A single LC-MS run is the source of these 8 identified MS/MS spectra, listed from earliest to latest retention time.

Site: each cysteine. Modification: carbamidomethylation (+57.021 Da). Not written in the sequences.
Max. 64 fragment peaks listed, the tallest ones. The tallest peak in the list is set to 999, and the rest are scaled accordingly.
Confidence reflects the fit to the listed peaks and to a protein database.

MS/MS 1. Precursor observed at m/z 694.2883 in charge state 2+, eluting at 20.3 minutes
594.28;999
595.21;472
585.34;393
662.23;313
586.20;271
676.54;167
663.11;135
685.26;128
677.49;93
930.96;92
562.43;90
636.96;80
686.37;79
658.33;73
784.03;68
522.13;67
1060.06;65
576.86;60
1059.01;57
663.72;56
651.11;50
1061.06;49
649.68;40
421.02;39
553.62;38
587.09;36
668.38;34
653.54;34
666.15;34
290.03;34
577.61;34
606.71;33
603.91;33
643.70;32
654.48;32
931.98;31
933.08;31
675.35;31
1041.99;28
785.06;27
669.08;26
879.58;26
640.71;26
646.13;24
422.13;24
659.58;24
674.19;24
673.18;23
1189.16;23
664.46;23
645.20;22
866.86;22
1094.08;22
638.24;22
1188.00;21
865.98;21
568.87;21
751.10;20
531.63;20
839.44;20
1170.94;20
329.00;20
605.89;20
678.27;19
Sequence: TVQQM[+15.9949]M[+15.9949]DTMDR (firm)
Modified residues: oxidation on M5 and oxidation on M6; Observed mass: 1386.562 Da
Fragment matches:
594.28;999 <y9 2+>
595.21;472 <none>
585.34;393 <none>
662.23;313 <none>
586.20;271 <none>
676.54;167 <none>
663.11;135 <none>
685.26;128 <precursor-H2O 2+>
677.49;93 <none>
930.96;92 <y7>
562.43;90 <none>
636.96;80 <y5>
686.37;79 <none>
658.33;73 <none>
784.03;68 <y6>
522.13;67 <y4>
1060.06;65 <none>
576.86;60 <none>
1059.01;57 <y8>
663.72;56 <none>
651.11;50 <none>
1061.06;49 <none>
649.68;40 <none>
421.02;39 <y3>
553.62;38 <none>
587.09;36 <none>
668.38;34 <none>
653.54;34 <none>
666.15;34 <none>
290.03;34 <y2>
577.61;34 <none>
606.71;33 <none>
603.91;33 <b5>
643.70;32 <none>
654.48;32 <none>
931.98;31 <y7 isotope>
933.08;31 <none>
675.35;31 <none>
1041.99;28 <none>
785.06;27 <y6 isotope>
669.08;26 <none>
879.58;26 <none>
640.71;26 <none>
646.13;24 <none>
422.13;24 <none>
659.58;24 <none>
674.19;24 <none>
673.18;23 <none>
1189.16;23 <none>
664.46;23 <none>
645.20;22 <none>
866.86;22 <none>
1094.08;22 <none>
638.24;22 <none>
1188.00;21 <none>
865.98;21 <b7>
568.87;21 <none>
751.10;20 <b6>
531.63;20 <none>
839.44;20 <none>
1170.94;20 <none>
329.00;20 <b3>
605.89;20 <none>
678.27;19 <none>

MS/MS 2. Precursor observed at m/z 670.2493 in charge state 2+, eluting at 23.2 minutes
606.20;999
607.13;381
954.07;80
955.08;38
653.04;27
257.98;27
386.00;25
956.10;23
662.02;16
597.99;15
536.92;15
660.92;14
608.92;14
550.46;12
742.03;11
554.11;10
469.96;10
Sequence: GAPCPDGMCCSK (good)
Modified residues: only the fixed ones; Observed mass: 1338.484 Da
Fragment matches:
606.20;999 <y10 2+>
607.13;381 <none>
954.07;80 <y8>
955.08;38 <y8 isotope>
653.04;27 <none>
257.98;27 <none>
386.00;25 <b4>
956.10;23 <none>
662.02;16 <none>
597.99;15 <b6>
536.92;15 <none>
660.92;14 <none>
608.92;14 <none>
550.46;12 <none>
742.03;11 <none>
554.11;10 <none>
469.96;10 <none>

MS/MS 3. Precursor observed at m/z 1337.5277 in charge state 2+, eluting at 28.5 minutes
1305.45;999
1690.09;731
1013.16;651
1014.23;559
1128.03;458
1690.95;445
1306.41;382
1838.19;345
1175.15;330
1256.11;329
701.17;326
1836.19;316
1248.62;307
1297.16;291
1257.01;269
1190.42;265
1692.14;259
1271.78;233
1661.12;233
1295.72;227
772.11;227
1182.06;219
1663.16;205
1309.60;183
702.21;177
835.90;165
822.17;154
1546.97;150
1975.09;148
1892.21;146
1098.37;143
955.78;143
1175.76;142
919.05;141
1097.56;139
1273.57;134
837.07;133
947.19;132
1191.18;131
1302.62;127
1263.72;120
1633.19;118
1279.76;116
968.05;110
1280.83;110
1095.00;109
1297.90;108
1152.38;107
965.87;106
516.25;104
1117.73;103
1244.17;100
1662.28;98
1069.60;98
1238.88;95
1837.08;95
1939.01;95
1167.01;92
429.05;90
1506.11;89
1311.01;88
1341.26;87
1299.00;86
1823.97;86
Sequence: MYQGGAGGDM[+15.9949]GGAM[+15.9949]DDDGPSAGGASGAGPK (good); M[+15.9949]YQGGAGGDMGGAM[+15.9949]DDDGPSAGGASGAGPK (speculative)
Modified residues: oxidation on M10 and oxidation on M14; Observed mass: 2673.041 Da
Fragment matches (best match):
1305.45;999 <none>
1690.09;731 <none>
1013.16;651 <y13>
1014.23;559 <none>
1128.03;458 <y14>
1690.95;445 <none>
1306.41;382 <none>
1838.19;345 <none>
1175.15;330 <none>
1256.11;329 <none>
701.17;326 <y9>
1836.19;316 <none>
1248.62;307 <none>
1297.16;291 <none>
1257.01;269 <none>
1190.42;265 <y28 2+>
1692.14;259 <none>
1271.78;233 <y29 2+>
1661.12;233 <b17>
1295.72;227 <none>
772.11;227 <y10>
1182.06;219 <none>
1663.16;205 <none>
1309.60;183 <none>
702.21;177 <y9 isotope>
835.90;165 <none>
822.17;154 <none>
1546.97;150 <none>
1975.09;148 <none>
1892.21;146 <none>
1098.37;143 <b12 or y26 2+>
955.78;143 <none>
1175.76;142 <none>
919.05;141 <y21 2+>
1097.56;139 <none>
1273.57;134 <none>
837.07;133 <none>
947.19;132 <none>
1191.18;131 <none>
1302.62;127 <none>
1263.72;120 <none>
1633.19;118 <y19 or a17>
1279.76;116 <none>
968.05;110 <none>
1280.83;110 <none>
1095.00;109 <none>
1297.90;108 <none>
1152.38;107 <none>
965.87;106 <none>
516.25;104 <y6>
1117.73;103 <none>
1244.17;100 <none>
1662.28;98 <b17 isotope>
1069.60;98 <none>
1238.88;95 <none>
1837.08;95 <none>
1939.01;95 <none>
1167.01;92 <none>
429.05;90 <y5>
1506.11;89 <none>
1311.01;88 <none>
1341.26;87 <y16-NH3>
1299.00;86 <none>
1823.97;86 <none>

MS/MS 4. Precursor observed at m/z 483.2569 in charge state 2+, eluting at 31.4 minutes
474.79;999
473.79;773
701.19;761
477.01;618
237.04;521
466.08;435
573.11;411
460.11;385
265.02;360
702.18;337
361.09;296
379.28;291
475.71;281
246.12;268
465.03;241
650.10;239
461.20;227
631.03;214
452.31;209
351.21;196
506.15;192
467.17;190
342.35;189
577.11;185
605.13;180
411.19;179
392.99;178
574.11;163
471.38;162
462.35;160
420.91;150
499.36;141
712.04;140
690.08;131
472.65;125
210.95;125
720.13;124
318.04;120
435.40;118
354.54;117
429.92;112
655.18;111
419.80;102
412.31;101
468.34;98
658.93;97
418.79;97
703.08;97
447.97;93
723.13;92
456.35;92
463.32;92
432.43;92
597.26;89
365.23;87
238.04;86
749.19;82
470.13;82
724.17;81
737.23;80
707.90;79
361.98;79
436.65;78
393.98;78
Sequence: TYQLVDAR (firm)
Modified residues: none; Observed mass: 964.499 Da
Fragment matches:
474.79;999 <none>
473.79;773 <precursor-H2O 2+>
701.19;761 <y6>
477.01;618 <none>
237.04;521 <a2>
466.08;435 <none>
573.11;411 <y5>
460.11;385 <y4>
265.02;360 <b2>
702.18;337 <y6 isotope>
361.09;296 <y3>
379.28;291 <none>
475.71;281 <none>
246.12;268 <y2>
465.03;241 <none>
650.10;239 <none>
461.20;227 <none>
631.03;214 <none>
452.31;209 <none>
351.21;196 <none>
506.15;192 <b4>
467.17;190 <none>
342.35;189 <none>
577.11;185 <none>
605.13;180 <b5>
411.19;179 <none>
392.99;178 <b3>
574.11;163 <y5 isotope>
471.38;162 <none>
462.35;160 <none>
420.91;150 <none>
499.36;141 <none>
712.04;140 <none>
690.08;131 <none>
472.65;125 <none>
210.95;125 <none>
720.13;124 <b6>
318.04;120 <none>
435.40;118 <none>
354.54;117 <none>
429.92;112 <none>
655.18;111 <none>
419.80;102 <none>
412.31;101 <none>
468.34;98 <none>
658.93;97 <none>
418.79;97 <none>
703.08;97 <none>
447.97;93 <none>
723.13;92 <none>
456.35;92 <none>
463.32;92 <none>
432.43;92 <none>
597.26;89 <none>
365.23;87 <none>
238.04;86 <none>
749.19;82 <none>
470.13;82 <none>
724.17;81 <none>
737.23;80 <none>
707.90;79 <none>
361.98;79 <y3 isotope>
436.65;78 <none>
393.98;78 <none>

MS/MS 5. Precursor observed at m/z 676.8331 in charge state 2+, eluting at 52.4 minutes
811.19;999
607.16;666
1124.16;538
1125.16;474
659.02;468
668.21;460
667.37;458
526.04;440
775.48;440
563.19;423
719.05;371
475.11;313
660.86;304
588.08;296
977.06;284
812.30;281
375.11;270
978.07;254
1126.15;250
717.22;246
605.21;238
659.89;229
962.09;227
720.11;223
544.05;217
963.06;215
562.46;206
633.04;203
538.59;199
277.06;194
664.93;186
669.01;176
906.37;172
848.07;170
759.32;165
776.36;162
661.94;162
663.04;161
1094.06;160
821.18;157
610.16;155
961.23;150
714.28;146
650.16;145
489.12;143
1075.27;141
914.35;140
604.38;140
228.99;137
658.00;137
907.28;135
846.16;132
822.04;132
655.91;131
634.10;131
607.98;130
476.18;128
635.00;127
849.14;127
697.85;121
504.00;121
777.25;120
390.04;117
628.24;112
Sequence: IDYDEEIGSALK (good)
Modified residues: none; Observed mass: 1351.652 Da
Fragment matches:
811.19;999 <none>
607.16;666 <none>
1124.16;538 <y10>
1125.16;474 <y10 isotope>
659.02;468 <none>
668.21;460 <none>
667.37;458 <precursor-H2O 2+>
526.04;440 <none>
775.48;440 <none>
563.19;423 <y10 2+>
719.05;371 <none>
475.11;313 <y5>
660.86;304 <none>
588.08;296 <y6>
977.06;284 <none>
812.30;281 <none>
375.11;270 <none>
978.07;254 <none>
1126.15;250 <none>
717.22;246 <y7>
605.21;238 <none>
659.89;229 <none>
962.09;227 <none>
720.11;223 <none>
544.05;217 <none>
963.06;215 <none>
562.46;206 <none>
633.04;203 <none>
538.59;199 <none>
277.06;194 <none>
664.93;186 <none>
669.01;176 <none>
906.37;172 <none>
848.07;170 <none>
759.32;165 <none>
776.36;162 <none>
661.94;162 <none>
663.04;161 <none>
1094.06;160 <none>
821.18;157 <none>
610.16;155 <none>
961.23;150 <y9>
714.28;146 <none>
650.16;145 <none>
489.12;143 <b4-H2O>
1075.27;141 <b10-H2O>
914.35;140 <none>
604.38;140 <none>
228.99;137 <b2>
658.00;137 <none>
907.28;135 <none>
846.16;132 <y8>
822.04;132 <none>
655.91;131 <none>
634.10;131 <none>
607.98;130 <none>
476.18;128 <y5 isotope>
635.00;127 <none>
849.14;127 <none>
697.85;121 <none>
504.00;121 <none>
777.25;120 <none>
390.04;117 <none>
628.24;112 <none>

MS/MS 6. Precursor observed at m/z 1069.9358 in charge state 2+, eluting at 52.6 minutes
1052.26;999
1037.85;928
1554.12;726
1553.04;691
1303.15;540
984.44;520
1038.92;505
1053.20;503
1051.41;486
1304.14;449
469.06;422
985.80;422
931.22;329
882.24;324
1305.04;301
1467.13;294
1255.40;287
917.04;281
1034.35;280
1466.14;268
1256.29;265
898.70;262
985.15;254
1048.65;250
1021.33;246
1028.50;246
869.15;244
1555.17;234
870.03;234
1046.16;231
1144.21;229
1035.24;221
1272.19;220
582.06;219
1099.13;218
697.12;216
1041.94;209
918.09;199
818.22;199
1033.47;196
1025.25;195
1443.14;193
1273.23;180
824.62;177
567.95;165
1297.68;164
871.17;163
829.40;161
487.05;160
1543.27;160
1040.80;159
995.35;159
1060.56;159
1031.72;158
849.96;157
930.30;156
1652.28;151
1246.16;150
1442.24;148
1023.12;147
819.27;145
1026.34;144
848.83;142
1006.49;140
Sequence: GIGDGSVSYGM[+15.9949]DDGDDIYMR (firm)
Modified residues: oxidation on M11; Observed mass: 2137.857 Da
Fragment matches:
1052.26;999 <none>
1037.85;928 <none>
1554.12;726 <none>
1553.04;691 <none>
1303.15;540 <y11>
984.44;520 <y8 or y18 2+>
1038.92;505 <none>
1053.20;503 <none>
1051.41;486 <none>
1304.14;449 <y11 isotope>
469.06;422 <y3>
985.80;422 <none>
931.22;329 <none>
882.24;324 <none>
1305.04;301 <none>
1467.13;294 <y12 isotope>
1255.40;287 <none>
917.04;281 <none>
1034.35;280 <none>
1466.14;268 <y12>
1256.29;265 <none>
898.70;262 <y16 2+>
985.15;254 <none>
1048.65;250 <none>
1021.33;246 <none>
1028.50;246 <none>
869.15;244 <y7>
1555.17;234 <none>
870.03;234 <none>
1046.16;231 <none>
1144.21;229 <none>
1035.24;221 <none>
1272.19;220 <none>
582.06;219 <y4>
1099.13;218 <y9>
697.12;216 <y5>
1041.94;209 <none>
918.09;199 <none>
818.22;199 <b9-H2O>
1033.47;196 <none>
1025.25;195 <none>
1443.14;193 <none>
1273.23;180 <none>
824.62;177 <none>
567.95;165 <b7-H2O>
1297.68;164 <none>
871.17;163 <none>
829.40;161 <none>
487.05;160 <b6>
1543.27;160 <none>
1040.80;159 <none>
995.35;159 <none>
1060.56;159 <precursor-H2O 2+>
1031.72;158 <none>
849.96;157 <none>
930.30;156 <none>
1652.28;151 <y14 or b17-H2O>
1246.16;150 <y10>
1442.24;148 <b15>
1023.12;147 <none>
819.27;145 <none>
1026.34;144 <none>
848.83;142 <none>
1006.49;140 <none>

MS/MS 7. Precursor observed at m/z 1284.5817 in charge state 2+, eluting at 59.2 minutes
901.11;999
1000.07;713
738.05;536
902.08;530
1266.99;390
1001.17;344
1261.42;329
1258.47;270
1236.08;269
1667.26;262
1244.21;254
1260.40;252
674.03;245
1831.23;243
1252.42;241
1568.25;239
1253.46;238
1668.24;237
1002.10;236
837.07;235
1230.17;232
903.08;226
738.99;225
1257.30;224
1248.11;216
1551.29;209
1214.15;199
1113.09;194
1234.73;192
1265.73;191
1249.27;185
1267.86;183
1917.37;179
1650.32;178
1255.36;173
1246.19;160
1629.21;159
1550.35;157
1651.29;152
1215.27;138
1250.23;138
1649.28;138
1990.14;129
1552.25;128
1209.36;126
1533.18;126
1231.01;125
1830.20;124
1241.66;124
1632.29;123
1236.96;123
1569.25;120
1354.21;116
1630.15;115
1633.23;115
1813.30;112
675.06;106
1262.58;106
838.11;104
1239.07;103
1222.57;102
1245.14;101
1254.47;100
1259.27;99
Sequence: FATFIASSNGNDETIVYGM[+15.9949]AQCR (good)
Modified residues: oxidation on M19; Observed mass: 2567.149 Da
Fragment matches:
901.11;999 <y7>
1000.07;713 <y8>
738.05;536 <y6>
902.08;530 <y7 isotope>
1266.99;390 <none>
1001.17;344 <y8 isotope>
1261.42;329 <none>
1258.47;270 <none>
1236.08;269 <none>
1667.26;262 <none>
1244.21;254 <none>
1260.40;252 <none>
674.03;245 <none>
1831.23;243 <none>
1252.42;241 <none>
1568.25;239 <none>
1253.46;238 <none>
1668.24;237 <none>
1002.10;236 <none>
837.07;235 <none>
1230.17;232 <none>
903.08;226 <none>
738.99;225 <y6 isotope>
1257.30;224 <none>
1248.11;216 <none>
1551.29;209 <none>
1214.15;199 <y10>
1113.09;194 <y9>
1234.73;192 <none>
1265.73;191 <none>
1249.27;185 <none>
1267.86;183 <none>
1917.37;179 <y17>
1650.32;178 <none>
1255.36;173 <none>
1246.19;160 <none>
1629.21;159 <none>
1550.35;157 <b15-H2O>
1651.29;152 <none>
1215.27;138 <y10 isotope>
1250.23;138 <none>
1649.28;138 <none>
1990.14;129 <none>
1552.25;128 <none>
1209.36;126 <none>
1533.18;126 <none>
1231.01;125 <none>
1830.20;124 <none>
1241.66;124 <none>
1632.29;123 <none>
1236.96;123 <none>
1569.25;120 <none>
1354.21;116 <b13>
1630.15;115 <none>
1633.23;115 <none>
1813.30;112 <none>
675.06;106 <none>
1262.58;106 <none>
838.11;104 <none>
1239.07;103 <none>
1222.57;102 <none>
1245.14;101 <none>
1254.47;100 <none>
1259.27;99 <none>

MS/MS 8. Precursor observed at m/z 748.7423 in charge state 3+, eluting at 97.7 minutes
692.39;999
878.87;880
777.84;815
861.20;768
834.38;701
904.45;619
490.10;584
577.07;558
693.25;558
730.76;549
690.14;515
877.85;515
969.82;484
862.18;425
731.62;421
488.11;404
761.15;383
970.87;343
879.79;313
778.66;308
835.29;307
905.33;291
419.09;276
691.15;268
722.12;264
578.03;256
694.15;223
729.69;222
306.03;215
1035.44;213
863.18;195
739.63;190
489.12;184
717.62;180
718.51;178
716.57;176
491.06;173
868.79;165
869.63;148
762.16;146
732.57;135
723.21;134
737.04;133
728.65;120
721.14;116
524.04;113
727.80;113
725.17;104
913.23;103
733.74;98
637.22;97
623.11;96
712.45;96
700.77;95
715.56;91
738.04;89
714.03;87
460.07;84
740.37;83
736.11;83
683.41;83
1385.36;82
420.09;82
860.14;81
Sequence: LGFGLPYLPPAEEVAISALMR (good)
Modified residues: none; Observed mass: 2243.205 Da
Fragment matches:
692.39;999 <y13 2+>
878.87;880 <y16 2+>
777.84;815 <b15 2+>
861.20;768 <b8>
834.38;701 <b16 2+>
904.45;619 <b18-H2O 2+>
490.10;584 <y4>
577.07;558 <y5>
693.25;558 <none>
730.76;549 <none>
690.14;515 <y6>
877.85;515 <b17 2+>
969.82;484 <b19 2+>
862.18;425 <b8 isotope>
731.62;421 <none>
488.11;404 <b5>
761.15;383 <y7>
970.87;343 <none>
879.79;313 <none>
778.66;308 <none>
835.29;307 <none>
905.33;291 <none>
419.09;276 <y3>
691.15;268 <y6 isotope>
722.12;264 <none>
578.03;256 <y5 isotope>
694.15;223 <none>
729.69;222 <none>
306.03;215 <y2>
1035.44;213 <b20 2+>
863.18;195 <none>
739.63;190 <none>
489.12;184 <none>
717.62;180 <none>
718.51;178 <none>
716.57;176 <none>
491.06;173 <y4 isotope>
868.79;165 <b17-H2O 2+>
869.63;148 <none>
762.16;146 <y7 isotope>
732.57;135 <none>
723.21;134 <none>
737.04;133 <none>
728.65;120 <none>
721.14;116 <none>
524.04;113 <none>
727.80;113 <none>
725.17;104 <none>
913.23;103 <b18 2+>
733.74;98 <none>
637.22;97 <none>
623.11;96 <none>
712.45;96 <none>
700.77;95 <none>
715.56;91 <none>
738.04;89 <none>
714.03;87 <none>
460.07;84 <a5>
740.37;83 <none>
736.11;83 <none>
683.41;83 <none>
1385.36;82 <none>
420.09;82 <y3 isotope>
860.14;81 <y8>

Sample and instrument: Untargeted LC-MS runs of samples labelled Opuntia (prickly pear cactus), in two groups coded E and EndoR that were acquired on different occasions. Protease: trypsin. Precursors were fragmented using CID. Fragments were measured at unit resolution, so match them within 0.5 m/z.